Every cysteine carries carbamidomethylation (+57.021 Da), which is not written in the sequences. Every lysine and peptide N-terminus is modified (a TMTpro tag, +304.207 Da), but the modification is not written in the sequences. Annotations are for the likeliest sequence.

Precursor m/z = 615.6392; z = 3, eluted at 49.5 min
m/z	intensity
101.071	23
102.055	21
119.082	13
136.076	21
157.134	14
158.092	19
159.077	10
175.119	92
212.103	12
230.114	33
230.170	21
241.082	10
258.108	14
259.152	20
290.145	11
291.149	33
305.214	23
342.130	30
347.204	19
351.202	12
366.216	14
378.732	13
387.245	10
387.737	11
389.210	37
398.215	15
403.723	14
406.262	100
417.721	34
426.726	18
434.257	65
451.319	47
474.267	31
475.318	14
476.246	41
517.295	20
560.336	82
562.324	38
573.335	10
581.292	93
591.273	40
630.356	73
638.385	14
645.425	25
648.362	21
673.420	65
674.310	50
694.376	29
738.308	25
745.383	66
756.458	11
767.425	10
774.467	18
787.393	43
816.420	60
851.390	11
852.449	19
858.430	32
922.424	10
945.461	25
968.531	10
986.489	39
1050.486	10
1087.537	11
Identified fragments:
ion	m/z
y1	175.12
y3	347.20
y4	476.25
y5	591.27
y6	738.31
y7	851.39
y8	922.42
y10	1050.49
b1	434.26
b2	581.29
b3	694.38
b5	852.45
y1-NH3	158.09
y4-NH3++	230.11
y6-CH4SO	674.31
y7-CH4SO	787.39
y8-CH4SO	858.43
y10-CH4SO	986.49
y11-CH4SO	1087.54
b2-CH4SO	517.30
a1	406.26
imm. E	102.06
whole tag	305.21
Best match: EM(ox)LTGAALM(ox)DEATR (prob. 0.99)
PTMs: oxidation on M2 and oxidation on M9 | Formula: C69[13C]7H130N18[15N]2O28S2 | Mass error: -1.2 ppm | Matched intensity: 45% | Cleavages seen: 12 of 13 | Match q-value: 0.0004 | Neutral mass: 1843.896 Da

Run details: Species: Arabidopsis thaliana. Recorded for this sample: material: seedlings; medium: MS solid medium. Protein digestion was performed with trypsin. The spectra come from Q Exactive HF, and fragmentation was by HCD.